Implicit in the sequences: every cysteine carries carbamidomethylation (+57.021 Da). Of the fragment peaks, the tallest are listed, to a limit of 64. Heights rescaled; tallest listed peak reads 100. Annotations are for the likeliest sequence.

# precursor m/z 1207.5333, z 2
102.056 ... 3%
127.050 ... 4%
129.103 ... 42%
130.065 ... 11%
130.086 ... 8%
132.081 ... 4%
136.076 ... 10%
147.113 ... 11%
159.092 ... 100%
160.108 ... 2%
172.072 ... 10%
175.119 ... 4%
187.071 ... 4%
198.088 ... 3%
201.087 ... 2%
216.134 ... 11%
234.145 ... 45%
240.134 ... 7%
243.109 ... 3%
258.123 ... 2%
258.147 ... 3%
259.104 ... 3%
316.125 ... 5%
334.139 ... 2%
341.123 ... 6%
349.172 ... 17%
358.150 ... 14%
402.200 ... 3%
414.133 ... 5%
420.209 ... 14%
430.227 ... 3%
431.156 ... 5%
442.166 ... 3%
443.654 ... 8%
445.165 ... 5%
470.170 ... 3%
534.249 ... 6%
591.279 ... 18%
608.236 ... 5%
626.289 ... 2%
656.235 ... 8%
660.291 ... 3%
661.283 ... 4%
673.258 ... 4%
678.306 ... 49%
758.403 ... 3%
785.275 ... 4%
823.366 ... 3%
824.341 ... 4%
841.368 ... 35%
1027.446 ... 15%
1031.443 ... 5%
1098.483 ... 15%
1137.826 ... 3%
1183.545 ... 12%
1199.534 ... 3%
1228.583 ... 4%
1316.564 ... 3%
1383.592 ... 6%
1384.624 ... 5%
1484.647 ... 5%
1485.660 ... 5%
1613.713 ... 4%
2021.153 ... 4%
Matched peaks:
- 159.092: W immonium
- 678.306: y7
- 234.145: y2
- 129.103: y1-H2O
- 841.368: y8
- 591.279: y6
- 349.172: y3
- 1098.483: y10
- 1027.446: y9
- 358.150: b3
- 420.209: y4
- 147.113: y1
- 216.134: y2-H2O
- 136.076: Y immonium
- 172.072: b2
- 130.086: y1-NH3
- 656.235: b6-NH3
- 240.134: int EK-H2O
- 534.249: y5
- 341.123: b3-NH3
- 431.156: int WED
- 1031.443: b9
- 785.275: b7-NH3
- 673.258: b6
- 824.341: y8-NH3
- 187.071: int DA
- 661.283: y7-NH3
- 243.109: int GNA
- 470.170: b4-NH3
- 1316.564: b12
- 259.104: int SGN
- 660.291: y7-H2O
- 258.147: int EK
- 102.056: E immonium
- 823.366: y8-H2O
- 430.227: int AEKT
- 402.200: y4-H2O
- 258.123: int AW
- 201.087: int AE
Best match: GNWEDAEKTGEVAWYSGNADSK
Posterior probability: 99%
Next best: nothing close
Modifications: none | Cleavages seen: 14 of 21 | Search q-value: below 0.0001 | Precursor neutral mass: 2413.052 Da | Residues whose order the peaks leave open: G1-N2, E4-A6, E7-T9, G10-V12

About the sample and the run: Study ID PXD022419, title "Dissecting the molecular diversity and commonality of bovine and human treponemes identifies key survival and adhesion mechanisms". Experimental condition: material: cell pellet. Proteins were proteolysed with trypsin. Recorded on Q Exactive.